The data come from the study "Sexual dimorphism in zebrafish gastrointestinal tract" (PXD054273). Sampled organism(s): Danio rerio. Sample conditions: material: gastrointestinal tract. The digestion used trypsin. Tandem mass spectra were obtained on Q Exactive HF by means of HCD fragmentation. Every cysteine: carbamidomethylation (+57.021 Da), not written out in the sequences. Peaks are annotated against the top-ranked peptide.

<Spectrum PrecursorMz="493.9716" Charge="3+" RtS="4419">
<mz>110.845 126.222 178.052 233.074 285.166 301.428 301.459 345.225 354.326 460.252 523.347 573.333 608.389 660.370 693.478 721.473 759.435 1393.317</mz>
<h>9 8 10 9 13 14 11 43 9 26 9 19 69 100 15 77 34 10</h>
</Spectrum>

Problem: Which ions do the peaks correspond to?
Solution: 345.23: y3 +GLR, 460.25: y4 +D, 573.33: y5 +L, 660.37: y6 +S, 759.44: y7 +V, 285.17: b2 +RQ, 608.39: b5 +PLL, 721.47: b6 +L, 693.48: a6

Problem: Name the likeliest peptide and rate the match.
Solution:
- RQPLLLVSLDGLR: 99%

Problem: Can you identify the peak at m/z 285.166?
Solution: m/z 285.166 is due to b2, that is, the first 2 residues (RQ), charge 1+.

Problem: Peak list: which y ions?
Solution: y3, y4, y5, y6 and y7.